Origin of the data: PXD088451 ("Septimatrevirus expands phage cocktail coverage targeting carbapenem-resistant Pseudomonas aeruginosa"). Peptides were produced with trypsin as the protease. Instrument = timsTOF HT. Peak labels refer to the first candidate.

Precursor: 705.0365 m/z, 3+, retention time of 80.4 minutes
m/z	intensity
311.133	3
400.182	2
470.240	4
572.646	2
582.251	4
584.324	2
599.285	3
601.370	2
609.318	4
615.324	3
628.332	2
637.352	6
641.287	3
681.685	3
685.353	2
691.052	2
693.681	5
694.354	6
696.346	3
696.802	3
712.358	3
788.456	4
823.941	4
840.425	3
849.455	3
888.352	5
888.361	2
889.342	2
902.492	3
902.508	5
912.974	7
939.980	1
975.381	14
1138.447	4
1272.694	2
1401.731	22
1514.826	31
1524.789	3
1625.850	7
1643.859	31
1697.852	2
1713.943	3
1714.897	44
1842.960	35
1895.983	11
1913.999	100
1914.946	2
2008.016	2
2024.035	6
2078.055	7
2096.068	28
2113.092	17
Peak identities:
788.46 y7
902.51 y8 +N
1272.69 y11 +QEL
1401.73 y12 +E
1514.83 y13 +I
1643.86 y14 +E
1714.90 y15 +A
1842.96 y16 +Q
1914.00 y17 +A
470.24 b5
599.29 b6 +E
712.36 b7 +I
628.33 y11-NH3²⁺
1625.85 y14-H2O
1697.85 y15-NH3
849.46 y15-NH3²⁺
912.97 y16-H2O²⁺
1895.98 y17-H2O
2024.04 y18-H2O
582.25 b6-NH3
694.35 b7-H2O
2113.09 precursor
400.18 AQAE internal
Proposed sequence: AQAQAEIEQELNSVKDALR, almost certain
Modifications: none
Chemical formula: C88H149N27O33
Precursor error: +3.1 ppm
Bonds covered: 9 of 18
Neutral mass: 2112.088 Da